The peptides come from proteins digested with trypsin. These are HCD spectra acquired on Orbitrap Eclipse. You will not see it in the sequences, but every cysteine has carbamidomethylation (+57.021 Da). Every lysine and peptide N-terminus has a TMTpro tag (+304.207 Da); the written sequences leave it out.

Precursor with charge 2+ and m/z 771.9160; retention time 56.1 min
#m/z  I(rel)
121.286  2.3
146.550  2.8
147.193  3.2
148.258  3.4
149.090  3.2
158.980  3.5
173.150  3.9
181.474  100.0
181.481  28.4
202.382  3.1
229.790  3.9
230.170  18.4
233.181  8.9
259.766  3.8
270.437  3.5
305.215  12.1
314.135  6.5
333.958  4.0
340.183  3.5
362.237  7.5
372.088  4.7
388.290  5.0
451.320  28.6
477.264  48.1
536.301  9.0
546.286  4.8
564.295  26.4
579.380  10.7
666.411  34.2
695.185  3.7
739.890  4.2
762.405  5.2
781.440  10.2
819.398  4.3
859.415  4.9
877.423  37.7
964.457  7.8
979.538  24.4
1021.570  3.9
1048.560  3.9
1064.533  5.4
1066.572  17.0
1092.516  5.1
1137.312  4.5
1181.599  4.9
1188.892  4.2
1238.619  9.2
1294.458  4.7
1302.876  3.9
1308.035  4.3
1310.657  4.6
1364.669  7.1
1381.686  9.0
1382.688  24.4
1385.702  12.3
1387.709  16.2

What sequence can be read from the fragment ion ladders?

Precursor: m/z 771.9160; charge: 2+; neutral mass: 1541.817 Da.

For the y series, read from the C-terminus and start from water plus a proton (19.018):
y1 451.320: +432.302 = K(+304.21)
y2 579.380: +128.060 = Q
y3 666.411: +87.031 = S
y4 781.440: +115.029 = D
y6 979.538: +198.098 = possibly P + T (order not shown)
y7 1066.572: +87.034 = S
y8 1181.599: +115.027 = D
Whole peptide (MH+) minus the last y ion: 361.23 = G with the terminal +304.21

Take a proton (1.007) as the start and read the b series from the N-terminus:
b1 362.237: +361.230 = G with the terminal +304.21
b2 477.264: +115.027 = D
b3 564.295: +87.031 = S
b? 877.423: +313.128 = a gap of unknown composition
b? 964.457: +87.034 = S
b? 1092.516: +128.059 = Q
Difference between MH+ less water and the last b ion: 432.30 = K(+304.21)

So far the sequence reads GDS<gap 198.098>DSQK, with masses in place of the unread parts.

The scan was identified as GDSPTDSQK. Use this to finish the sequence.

198.098: PT, 198.100 by calculation
Total: 1541.818 Da calculated, 1541.817 Da from the precursor.

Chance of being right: 0.99
Interpreted peaks: 451.320 -> y1; 579.380 -> y2; 666.411 -> y3; 781.440 -> y4; 979.538 -> y6; 1066.572 -> y7; 1181.599 -> y8; 362.237 -> b1; 477.264 -> b2; 564.295 -> b3; 877.423 -> b6; 964.457 -> b7; 1092.516 -> b8; 1048.560 -> y7-H2O; 546.286 -> b3-H2O; 859.415 -> b6-H2O; 536.301 -> a3; 314.135 -> internal PTD; 305.215 -> cleaved tag